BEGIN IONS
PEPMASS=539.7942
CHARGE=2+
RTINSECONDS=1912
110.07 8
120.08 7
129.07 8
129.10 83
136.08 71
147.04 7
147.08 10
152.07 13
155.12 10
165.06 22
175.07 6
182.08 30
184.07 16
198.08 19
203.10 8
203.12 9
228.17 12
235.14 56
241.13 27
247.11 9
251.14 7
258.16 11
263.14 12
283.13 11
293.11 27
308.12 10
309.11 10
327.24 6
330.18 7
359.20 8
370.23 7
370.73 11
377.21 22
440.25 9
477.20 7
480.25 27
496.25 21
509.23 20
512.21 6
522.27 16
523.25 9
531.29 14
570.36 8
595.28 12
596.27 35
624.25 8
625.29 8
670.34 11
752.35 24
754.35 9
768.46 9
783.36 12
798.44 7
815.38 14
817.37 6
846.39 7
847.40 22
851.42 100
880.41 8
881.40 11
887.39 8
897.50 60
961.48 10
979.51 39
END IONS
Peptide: VKVKDPTEY
Certainty: very strong
Chemical formula: C49H79N11O16
Theoretical neutral mass: 1077.5706 Da
Matched intensity: 35%
Protein: Inositol 1,4,5-trisphosphate-gated calcium channel ITPR2 (ITPR2, Q14571)
Location: 2599-2607
Taxon: Homo sapiens
Measured neutral mass: 1077.574 Da
Residues whose order the peaks leave open: P6-T7
Peaks accounted for:
ion	m/z
y1	182.08
y4	509.23
y5	624.25
y7	851.42
y8	979.51
b2	228.17
b3	327.24
b5	570.36
b7	768.46
b8	897.50
y2-H2O	293.11
b8-H2O^2	440.25
immonium Y	136.08

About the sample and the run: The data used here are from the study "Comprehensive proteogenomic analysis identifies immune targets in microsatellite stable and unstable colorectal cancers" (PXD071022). In terms of species, the sample is from Homo sapiens. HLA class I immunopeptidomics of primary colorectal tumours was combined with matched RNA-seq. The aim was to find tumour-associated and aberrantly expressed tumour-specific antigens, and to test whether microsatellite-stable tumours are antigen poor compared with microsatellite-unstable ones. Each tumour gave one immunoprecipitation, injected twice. Measurement was carried out with no protease digestion. Instrument for these spectra: Orbitrap Ascend.